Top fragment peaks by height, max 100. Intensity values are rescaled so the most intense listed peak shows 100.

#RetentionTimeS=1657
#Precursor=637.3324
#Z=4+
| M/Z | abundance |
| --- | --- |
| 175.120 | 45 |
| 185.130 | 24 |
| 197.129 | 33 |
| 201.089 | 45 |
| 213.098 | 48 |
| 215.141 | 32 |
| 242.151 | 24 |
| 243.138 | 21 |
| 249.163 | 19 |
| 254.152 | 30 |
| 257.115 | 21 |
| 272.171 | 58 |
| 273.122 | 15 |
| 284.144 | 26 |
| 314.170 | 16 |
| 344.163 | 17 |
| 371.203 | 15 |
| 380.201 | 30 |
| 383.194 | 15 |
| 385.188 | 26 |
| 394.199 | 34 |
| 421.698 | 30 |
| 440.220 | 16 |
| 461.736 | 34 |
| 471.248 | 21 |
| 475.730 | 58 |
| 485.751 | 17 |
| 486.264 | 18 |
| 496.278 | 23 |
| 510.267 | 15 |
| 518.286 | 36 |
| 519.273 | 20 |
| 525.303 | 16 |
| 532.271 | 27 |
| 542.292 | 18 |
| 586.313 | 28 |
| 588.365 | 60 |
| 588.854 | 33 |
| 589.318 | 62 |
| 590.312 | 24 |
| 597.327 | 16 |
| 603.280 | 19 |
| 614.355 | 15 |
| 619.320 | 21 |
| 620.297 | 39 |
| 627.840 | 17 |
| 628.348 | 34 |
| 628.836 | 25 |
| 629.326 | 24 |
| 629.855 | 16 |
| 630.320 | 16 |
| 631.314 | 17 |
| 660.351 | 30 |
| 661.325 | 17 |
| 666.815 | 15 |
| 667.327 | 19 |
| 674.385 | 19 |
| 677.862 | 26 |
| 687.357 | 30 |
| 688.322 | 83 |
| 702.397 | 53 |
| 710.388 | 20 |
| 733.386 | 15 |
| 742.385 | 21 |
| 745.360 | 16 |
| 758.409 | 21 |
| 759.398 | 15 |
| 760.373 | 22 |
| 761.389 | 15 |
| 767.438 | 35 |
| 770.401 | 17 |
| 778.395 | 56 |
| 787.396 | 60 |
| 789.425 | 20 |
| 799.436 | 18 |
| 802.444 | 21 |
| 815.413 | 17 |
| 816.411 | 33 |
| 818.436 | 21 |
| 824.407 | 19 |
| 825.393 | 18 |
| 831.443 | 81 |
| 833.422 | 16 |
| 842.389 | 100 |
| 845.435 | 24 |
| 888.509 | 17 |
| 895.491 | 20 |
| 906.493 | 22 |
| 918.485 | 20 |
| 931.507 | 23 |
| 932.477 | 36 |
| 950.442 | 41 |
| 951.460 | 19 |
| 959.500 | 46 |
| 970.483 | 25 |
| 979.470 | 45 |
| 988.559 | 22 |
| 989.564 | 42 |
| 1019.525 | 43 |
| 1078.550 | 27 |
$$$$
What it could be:
  ALNDHHVYLEGTLLKPNM[+15.9949]VTAGH	strong
  ALNDHHVYLEGTLLKP[+15.9949]NMVTAGH	very weak
PTMs: oxidation on M18 | Formula: C112H176N32O34S | Calculated mass: 2545.2747 Da | Intensity explained: 28% | Backbone bonds with an ion: 11 of 22 | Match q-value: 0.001 | Observed mass: 2545.300 Da | Order not shown by the fragments: A1-L2, N3-H6, G11-L13, P16-V19, T20-A21, G22-H23
What each peak is for the leading candidate:
ion	m/z
b2	185.130
y2	213.098
y4	385.188
b7²⁺	394.199
y8²⁺	421.698
b8²⁺	475.730
y9²⁺	485.751
b9²⁺	532.271
y10²⁺	542.292
y11-NH3²⁺	590.312
b12-H2O²⁺	666.815
b12-NH3²⁺	667.327
y13²⁺	677.862
b6	688.322
y14-CH4SO²⁺	710.388
y14-H2O²⁺	733.386
y14²⁺	742.385
a7	759.398
y8-CH4SO	778.395
b7	787.396
y8	842.389
b8	950.442
y9	970.483

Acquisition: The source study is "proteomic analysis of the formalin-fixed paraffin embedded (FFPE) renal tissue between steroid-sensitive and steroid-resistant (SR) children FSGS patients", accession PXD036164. Species: Homo sapiens. Sample details: material: kidney biopsy, formalin-fixed paraffin-embedded; clinical group: focal segmental glomerulosclerosis (children). The protease here was trypsin. Acquisition: HCD on Q Exactive HF.